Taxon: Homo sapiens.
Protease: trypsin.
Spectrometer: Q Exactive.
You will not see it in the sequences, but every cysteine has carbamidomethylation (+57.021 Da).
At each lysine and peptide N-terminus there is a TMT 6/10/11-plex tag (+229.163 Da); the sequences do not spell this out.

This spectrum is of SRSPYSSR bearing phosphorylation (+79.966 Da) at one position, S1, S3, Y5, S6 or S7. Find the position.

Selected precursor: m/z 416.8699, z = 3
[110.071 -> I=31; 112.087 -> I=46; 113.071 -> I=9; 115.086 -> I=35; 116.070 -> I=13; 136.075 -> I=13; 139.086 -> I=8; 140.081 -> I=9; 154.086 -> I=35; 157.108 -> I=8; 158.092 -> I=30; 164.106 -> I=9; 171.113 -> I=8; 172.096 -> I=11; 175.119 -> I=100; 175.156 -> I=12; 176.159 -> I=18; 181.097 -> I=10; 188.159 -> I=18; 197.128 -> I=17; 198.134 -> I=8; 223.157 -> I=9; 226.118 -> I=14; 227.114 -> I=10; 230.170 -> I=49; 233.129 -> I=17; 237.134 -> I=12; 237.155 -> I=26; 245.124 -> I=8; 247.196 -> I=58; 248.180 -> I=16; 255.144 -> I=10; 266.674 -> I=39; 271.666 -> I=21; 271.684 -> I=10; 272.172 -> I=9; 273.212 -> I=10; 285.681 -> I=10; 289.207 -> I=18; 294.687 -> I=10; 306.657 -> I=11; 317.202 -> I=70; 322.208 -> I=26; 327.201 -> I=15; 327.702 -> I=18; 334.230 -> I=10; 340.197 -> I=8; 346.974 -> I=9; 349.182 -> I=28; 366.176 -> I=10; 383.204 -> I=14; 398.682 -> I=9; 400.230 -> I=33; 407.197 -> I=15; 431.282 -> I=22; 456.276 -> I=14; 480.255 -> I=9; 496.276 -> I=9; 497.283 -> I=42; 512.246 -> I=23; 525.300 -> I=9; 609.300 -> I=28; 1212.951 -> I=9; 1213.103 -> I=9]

The position is S3, as in SRS(+79.97)PYSSR. b2(2+) at 237.155 and b1 at 317.202: consistent with S3, not with S1. With the modification on S3 there is a fit to y4 at 512.246 and y5 at 609.300; with it on Y5 there is not. Supporting ion data: y3 at 349.182, y4 at 512.246 and y5 at 609.300. Fit: S3, not S6.

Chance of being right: 0.99
Peak labels: y1 at 175.119 | y3 at 349.182 | y4 at 512.246 | y5 at 609.300 | b1 at 317.202 | b2(2+) at 237.155 | y1-H2O at 157.108 | y1-NH3 at 158.092 | y2-NH3 at 245.124 | b2-NH3 at 456.276 | b3-H3PO4(2+) at 271.666 | a1 at 289.207 | R-NH3 immonium at 112.087 | Y immonium at 136.075 | intact tag at 230.170